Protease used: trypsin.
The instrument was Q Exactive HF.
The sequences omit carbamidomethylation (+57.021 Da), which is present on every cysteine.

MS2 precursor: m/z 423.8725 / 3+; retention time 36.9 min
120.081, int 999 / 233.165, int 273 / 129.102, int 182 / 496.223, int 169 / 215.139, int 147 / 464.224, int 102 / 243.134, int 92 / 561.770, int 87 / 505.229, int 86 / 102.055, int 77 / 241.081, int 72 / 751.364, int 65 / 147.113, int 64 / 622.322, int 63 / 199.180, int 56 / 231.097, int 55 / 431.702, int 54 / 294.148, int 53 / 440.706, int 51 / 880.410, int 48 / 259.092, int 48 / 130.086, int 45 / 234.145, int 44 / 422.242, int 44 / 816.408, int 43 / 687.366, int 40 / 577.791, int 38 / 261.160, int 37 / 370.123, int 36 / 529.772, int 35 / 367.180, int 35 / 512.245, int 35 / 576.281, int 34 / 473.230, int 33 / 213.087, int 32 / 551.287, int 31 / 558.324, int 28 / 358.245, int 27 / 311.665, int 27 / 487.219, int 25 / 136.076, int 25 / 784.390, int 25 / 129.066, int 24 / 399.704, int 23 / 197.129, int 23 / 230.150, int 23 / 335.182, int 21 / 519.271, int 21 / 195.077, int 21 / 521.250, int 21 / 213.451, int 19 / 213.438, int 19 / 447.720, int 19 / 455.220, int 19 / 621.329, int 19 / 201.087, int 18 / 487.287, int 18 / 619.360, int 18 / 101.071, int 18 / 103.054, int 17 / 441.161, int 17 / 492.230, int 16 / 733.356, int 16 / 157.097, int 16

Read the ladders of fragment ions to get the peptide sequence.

With a charge of 3+, the precursor at m/z 423.8725 amounts to 1268.596 Da as a neutral molecule.

y series, C-terminal end first, starting from the mass of water plus a proton (19.018):
y1 147.113: +128.095 = K
y2 294.148: +147.035 = M(+15.99)
y3 422.242: +128.094 = K
y4 551.287: +129.045 = E
y5 622.322: +71.035 = A
y6 751.364: +129.042 = E
y7 880.410: +129.046 = E
Gap between the last y ion and the whole peptide (MH+): 389.19 = residues left unassigned

That gives [gap 389.19]EEAEKM[+15.9949]K; these steps do not settle the rest.

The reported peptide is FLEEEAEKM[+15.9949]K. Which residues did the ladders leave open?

389.19 Da is FLE, whose residues add up to 389.195.
Total: 1268.596 Da calculated, 1268.596 Da from the precursor.

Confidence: 99%
Annotation: y1 (147.113), y2 (294.148), y3 (422.242), y4 (551.287), y5 (622.322), y5^2 (311.665), y6 (751.364), y7 (880.410), y7^2 (440.706), y8^2 (505.229), y9^2 (561.770), b2 (261.160), y1-H2O (129.102), y1-NH3 (130.086), y2-CH4SO (230.150), y3-CH4SO (358.245), y4-CH4SO (487.287), y5-CH4SO (558.324), y6-CH4SO (687.366), y6-H2O (733.356), y6-H2O^2 (367.180), y7-CH4SO (816.408), y7-H2O^2 (431.702), y8-CH4SO^2 (473.230), y8-H2O^2 (496.223), y9-CH4SO^2 (529.772), a2 (233.165), internal-EA (201.087), internal-LE-CO (215.139), internal-EE-CO (231.097), internal-EE-H2O (241.081), internal-LE (243.134), internal-EE (259.092), immonium E (102.055), immonium F (120.081)